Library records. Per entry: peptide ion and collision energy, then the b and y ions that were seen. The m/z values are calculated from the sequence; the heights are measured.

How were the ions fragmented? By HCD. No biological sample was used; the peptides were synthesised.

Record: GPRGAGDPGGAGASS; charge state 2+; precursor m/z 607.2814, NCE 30
106.050 / 2.00 <y(1)>
155.081 / 3.00 <b(2)>
193.082 / 28.00 <y(2)>
264.119 / 3.00 <y(3)>
311.183 / 2.00 <b(3)>
321.140 / 5.00 <y(4)>
383.186 / 2.00 <b(9)++>
392.178 / 3.00 <y(5)>
411.696 / 22.00 <b(10)++>
439.241 / 2.00 <b(5)>
447.215 / 39.99 <b(11)++>
449.199 / 2.00 <y(6)>
475.726 / 100.00 <b(12)++>
506.221 / 3.00 <y(7)>
511.244 / 58.01 <b(13)++>
554.760 / 27.00 <b(14)++>
603.273 / 21.00 <y(8)>
611.290 / 66.02 <b(7)>
765.364 / 10.00 <b(9)>
822.385 / 18.01 <b(10)>
893.422 / 27.00 <b(11)>
950.444 / 18.99 <b(12)>
1021.481 / 21.00 <b(13)>

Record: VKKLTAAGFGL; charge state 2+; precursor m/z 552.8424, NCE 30
132.102 / 27.00 <y(1)>
189.123 / 100.00 <y(2)>
228.171 / 21.00 <b(2)>
336.192 / 23.00 <y(3)>
356.266 / 8.00 <b(3)>
385.250 / 5.00 <b(8)++>
393.213 / 11.00 <y(4)>
458.784 / 26.00 <b(9)++>
464.250 / 11.00 <y(5)>
469.350 / 16.00 <b(4)>
487.295 / 22.00 <b(10)++>
503.308 / 21.00 <y(10)++>
535.287 / 11.00 <y(6)>
570.397 / 13.00 <b(5)>
636.335 / 8.00 <y(7)>
641.434 / 11.00 <b(6)>
712.472 / 25.00 <b(7)>
749.419 / 2.00 <y(8)>
769.493 / 35.01 <b(8)>
877.514 / 39.99 <y(9)>
916.561 / 42.99 <b(9)>
973.583 / 21.00 <b(10)>
1005.609 / 6.00 <y(10)>

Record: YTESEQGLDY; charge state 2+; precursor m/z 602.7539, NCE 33
182.081 / 100.00 <y(1)>
265.118 / 10.00 <b(2)>
297.108 / 58.01 <y(2)>
394.161 / 4.00 <b(3)>
481.193 / 6.00 <b(4)>
610.235 / 5.00 <b(5)>
738.294 / 3.00 <b(6)>
795.316 / 7.00 <b(7)>

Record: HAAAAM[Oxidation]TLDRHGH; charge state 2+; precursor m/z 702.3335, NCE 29
156.077 / 17.00 <y(1)>
209.103 / 99.02 <b(2)>
213.098 / 17.00 <y(2)>
280.140 / 27.00 <b(3)>
350.157 / 11.00 <y(3)>
351.178 / 28.00 <b(4)>
422.215 / 20.00 <b(5)>
506.258 / 31.01 <y(4)>
527.248 / 3.00 <y(9)++>
527.759 / 2.00 <b(10)++>
562.767 / 3.00 <y(10)++>
569.250 / 4.00 <b(6)>
596.288 / 8.00 <b(11)++>
598.285 / 27.00 <y(11)++>
621.285 / 10.00 <y(5)>
624.799 / 32.01 <b(12)++>
633.804 / 100.00 <y(12)++>
734.369 / 7.00 <y(6)>
783.382 / 3.00 <b(8)>
835.417 / 17.00 <y(7)>
898.409 / 13.00 <b(9)>
982.452 / 14.00 <y(8)>
1053.489 / 18.01 <y(9)>
1054.510 / 11.00 <b(10)>
1124.527 / 18.99 <y(10)>
1191.569 / 8.00 <b(11)>
1195.564 / 48.00 <y(11)>
1248.590 / 11.00 <b(12)>
1266.601 / 16.00 <y(12)>

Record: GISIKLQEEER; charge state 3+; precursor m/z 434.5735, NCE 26
171.113 / 10.00 <b(2)>
175.119 / 2.00 <y(1)>
258.145 / 1.00 <b(3)>
304.162 / 5.00 <y(2)>
433.204 / 3.00 <y(3)>
466.246 / 33.01 <y(7)++>
522.788 / 7.00 <y(8)++>
562.247 / 6.00 <y(4)>
566.304 / 100.00 <y(9)++>
690.305 / 11.00 <y(5)>
803.389 / 18.01 <y(6)>
931.484 / 8.00 <y(7)>

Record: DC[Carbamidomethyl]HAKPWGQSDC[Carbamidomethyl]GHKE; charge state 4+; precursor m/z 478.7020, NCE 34
148.060 / 62.01 <y(1)>
207.111 / 11.00 <y(3)++>
235.622 / 11.00 <y(4)++>
276.065 / 27.00 <b(2)>
276.155 / 62.99 <y(2)>
306.632 / 18.99 <b(5)++>
315.637 / 100.00 <y(5)++>
318.141 / 2.00 <b(8)+++>
355.158 / 11.00 <b(6)++>
360.828 / 2.00 <b(9)+++>
373.150 / 6.00 <y(6)++>
413.124 / 52.98 <b(3)>
413.214 / 27.00 <y(3)>
416.666 / 15.00 <y(7)++>
428.181 / 6.00 <b(11)+++>
434.184 / 56.01 <y(11)+++>
448.198 / 13.00 <b(7)++>
470.236 / 46.00 <y(4)>
476.708 / 17.00 <b(8)++>
476.882 / 5.00 <y(12)+++>
480.696 / 5.00 <y(8)++>
484.161 / 32.01 <b(4)>
500.561 / 6.00 <y(13)+++>
509.206 / 29.00 <y(9)++>
540.738 / 18.99 <b(9)++>
546.248 / 71.00 <y(14)+++>
584.254 / 18.99 <b(10)++>
588.916 / 4.00 <b(15)+++>
599.591 / 3.00 <y(15)+++>
602.246 / 12.00 <y(10)++>
612.256 / 17.00 <b(5)>
630.266 / 33.01 <y(5)>
641.767 / 26.00 <b(11)++>
650.772 / 31.01 <y(11)++>
745.293 / 10.00 <y(6)>
750.338 / 3.00 <y(13)++>
832.325 / 15.00 <y(7)>
895.388 / 2.00 <b(7)>
952.409 / 2.00 <b(8)>
1017.405 / 8.00 <y(9)>

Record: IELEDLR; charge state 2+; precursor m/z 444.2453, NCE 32
175.119 / 24.00 <y(1)>
243.134 / 45.00 <b(2)>
288.203 / 97.02 <y(2)>
403.230 / 14.00 <y(3)>
532.273 / 21.00 <y(4)>
645.357 / 100.00 <y(5)>
774.399 / 58.98 <y(6)>

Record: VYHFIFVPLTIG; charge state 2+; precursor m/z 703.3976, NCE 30
189.123 / 21.00 <y(2)>
290.171 / 11.00 <y(3)>
400.198 / 11.00 <b(3)>
453.747 / 2.00 <b(7)++>
500.308 / 16.00 <y(5)>
502.274 / 9.00 <b(8)++>
547.266 / 17.00 <b(4)>
609.340 / 3.00 <b(10)++>
660.350 / 21.00 <b(5)>
807.419 / 45.00 <b(6)>
906.487 / 100.00 <b(7)>
1003.540 / 2.00 <b(8)>
1116.624 / 7.00 <b(9)>
1217.672 / 3.00 <b(10)>

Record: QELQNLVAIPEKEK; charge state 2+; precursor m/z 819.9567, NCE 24
147.113 / 5.00 <y(1)>
258.108 / 10.00 <b(2)>
276.155 / 6.00 <y(2)>
371.193 / 10.00 <b(3)>
404.250 / 9.00 <y(3)>
499.251 / 3.00 <b(4)>
613.294 / 6.00 <b(5)>
630.346 / 100.00 <y(5)>
691.406 / 18.01 <y(12)++>
726.378 / 7.00 <b(6)>
743.430 / 18.01 <y(6)>
755.927 / 4.00 <y(13)++>
814.467 / 45.00 <y(7)>
825.446 / 8.00 <b(7)>
896.484 / 11.00 <b(8)>
913.535 / 38.99 <y(8)>
1009.568 / 18.99 <b(9)>
1026.619 / 13.00 <y(9)>
1140.662 / 22.00 <y(10)>
1268.721 / 9.00 <y(11)>
1381.805 / 11.00 <y(12)>

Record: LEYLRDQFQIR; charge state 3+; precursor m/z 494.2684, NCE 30
175.119 / 3.00 <y(1)>
243.134 / 8.00 <b(2)>
416.262 / 2.00 <y(3)>
481.762 / 3.00 <y(7)++>
538.304 / 9.00 <y(8)++>
563.330 / 2.00 <y(4)>
619.836 / 100.00 <y(9)++>
684.357 / 52.98 <y(10)++>
691.389 / 3.00 <y(5)>
806.416 / 2.00 <y(6)>

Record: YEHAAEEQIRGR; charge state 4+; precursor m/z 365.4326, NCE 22
215.590 / 3.39 <b(3)++>
251.108 / 3.39 <b(4)++>
251.166 / 1.70 <y(4)++>
286.627 / 3.39 <b(5)++>
315.196 / 11.87 <y(5)++>
343.853 / 3.39 <y(9)+++>
379.717 / 30.52 <y(6)++>
389.539 / 27.12 <y(10)+++>
430.172 / 15.26 <b(3)>
432.553 / 100.00 <y(11)+++>
444.238 / 52.54 <y(7)++>
479.757 / 42.38 <y(8)++>
501.209 / 5.08 <b(4)>
515.275 / 64.40 <y(9)++>
572.246 / 3.39 <b(5)>

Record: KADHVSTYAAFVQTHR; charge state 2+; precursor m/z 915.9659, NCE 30
175.119 / 18.99 <y(1)>
200.139 / 2.00 <b(2)>
312.178 / 6.00 <y(2)>
315.166 / 13.00 <b(3)>
413.226 / 5.00 <y(3)>
452.225 / 37.99 <b(4)>
541.284 / 12.00 <y(4)>
551.294 / 58.01 <b(5)>
638.326 / 9.00 <b(6)>
640.353 / 8.00 <y(5)>
739.373 / 6.00 <b(7)>
758.886 / 23.00 <y(13)++>
787.421 / 15.00 <y(6)>
816.400 / 12.00 <y(14)++>
851.918 / 7.00 <y(15)++>
858.458 / 18.99 <y(7)>
902.437 / 9.00 <b(8)>
929.495 / 30.00 <y(8)>
973.474 / 7.00 <b(9)>
1044.511 / 6.00 <b(10)>
1092.558 / 22.00 <y(9)>
1191.579 / 5.00 <b(11)>
1193.606 / 21.00 <y(10)>
1280.638 / 100.00 <y(11)>
1290.648 / 3.00 <b(12)>
1379.707 / 27.00 <y(12)>
1516.766 / 5.00 <y(13)>

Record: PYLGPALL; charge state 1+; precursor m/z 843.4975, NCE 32
245.186 / 41.99 <y(2)>
261.123 / 100.00 <b(2)>
374.207 / 39.99 <b(3)>
413.276 / 97.02 <y(4)>
431.229 / 38.99 <b(4)>
470.297 / 70.02 <y(5)>
583.381 / 23.00 <y(6)>
599.319 / 74.02 <b(6)>
712.403 / 54.00 <b(7)>

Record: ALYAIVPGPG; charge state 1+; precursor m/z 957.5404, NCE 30
173.092 / 37.01 <y(2)>
185.128 / 5.00 <b(2)>
230.114 / 16.00 <y(3)>
327.166 / 77.98 <y(4)>
348.192 / 40.99 <b(3)>
419.229 / 100.00 <b(4)>
426.235 / 17.00 <y(5)>
532.313 / 35.01 <b(5)>
631.381 / 6.00 <b(6)>